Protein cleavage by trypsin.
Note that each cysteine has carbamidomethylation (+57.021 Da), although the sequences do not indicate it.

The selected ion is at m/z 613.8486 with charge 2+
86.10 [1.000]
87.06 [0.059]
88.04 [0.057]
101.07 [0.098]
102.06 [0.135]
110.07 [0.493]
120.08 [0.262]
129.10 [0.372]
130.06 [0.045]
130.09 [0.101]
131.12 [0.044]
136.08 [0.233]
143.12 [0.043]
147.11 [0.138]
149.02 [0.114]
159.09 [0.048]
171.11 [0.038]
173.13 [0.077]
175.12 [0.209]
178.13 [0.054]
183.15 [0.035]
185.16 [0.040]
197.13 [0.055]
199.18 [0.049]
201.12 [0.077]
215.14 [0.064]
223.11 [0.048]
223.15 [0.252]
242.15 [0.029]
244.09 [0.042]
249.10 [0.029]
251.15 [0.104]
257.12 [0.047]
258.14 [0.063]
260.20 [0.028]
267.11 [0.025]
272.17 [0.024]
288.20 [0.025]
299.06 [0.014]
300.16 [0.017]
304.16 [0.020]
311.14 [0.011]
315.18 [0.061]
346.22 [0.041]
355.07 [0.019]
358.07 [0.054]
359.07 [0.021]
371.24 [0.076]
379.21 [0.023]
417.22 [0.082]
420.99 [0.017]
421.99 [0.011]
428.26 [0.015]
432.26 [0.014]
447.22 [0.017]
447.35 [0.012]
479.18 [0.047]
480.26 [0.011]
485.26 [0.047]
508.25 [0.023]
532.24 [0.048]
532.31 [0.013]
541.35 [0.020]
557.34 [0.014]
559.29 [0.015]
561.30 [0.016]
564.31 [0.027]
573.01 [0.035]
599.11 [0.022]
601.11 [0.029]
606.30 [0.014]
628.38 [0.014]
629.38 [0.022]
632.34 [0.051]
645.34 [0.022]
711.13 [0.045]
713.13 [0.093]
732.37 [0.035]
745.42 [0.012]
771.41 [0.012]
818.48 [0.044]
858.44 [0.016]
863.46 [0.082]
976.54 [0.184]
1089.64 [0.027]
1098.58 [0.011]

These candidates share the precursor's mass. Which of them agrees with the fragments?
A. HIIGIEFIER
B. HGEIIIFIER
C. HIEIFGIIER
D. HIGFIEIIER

A, peptide HIIGIEFIER.

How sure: 99%
Marked peaks: L/I immonium at 86.10; H immonium at 110.07; F immonium at 120.08; a2 at 223.15; y1 at 175.12; y8 at 976.54; E immonium at 102.06; b2 at 251.15; y7 at 863.46; internal-IG-CO at 143.12; b3-H2O at 346.22; internal-IG at 171.11; y4 at 564.31; y9 at 1089.64; y2 at 304.16; internal-GIEF at 447.22; internal-GIE at 300.16